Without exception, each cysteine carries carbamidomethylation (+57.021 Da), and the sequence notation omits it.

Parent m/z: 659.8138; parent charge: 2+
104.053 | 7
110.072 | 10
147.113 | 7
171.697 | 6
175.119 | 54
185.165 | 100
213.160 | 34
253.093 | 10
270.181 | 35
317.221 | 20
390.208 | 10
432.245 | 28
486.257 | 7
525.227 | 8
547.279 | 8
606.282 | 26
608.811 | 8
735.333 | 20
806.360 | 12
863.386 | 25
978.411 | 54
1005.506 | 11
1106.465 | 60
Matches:
- LVGADGAESEGSAR: secure, 99%
Molecular formula: C52H87N17O23
Mass error: -2.3 ppm
Share of listed intensity explained: 78%
Cleavages seen: 9 of 13
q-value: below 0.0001
Organism: Myxococcus xanthus
Measured neutral mass: 1317.613 Da
Order not shown by the fragments: L1-V2, S9-E10, G11-A13
Peak identities:
y1	175.119
y4	390.208
y6	606.282
y7	735.333
y8	806.360
y9	863.386
y10	978.411
y11++	525.227
y12	1106.465
b2	213.160
b3	270.181
a2	185.165

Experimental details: Sample species: Myxococcus xanthus DK 1622. Recorded for this sample: strain: DK1622 derivative. Proteins were digested with trypsin. Run on Q Exactive.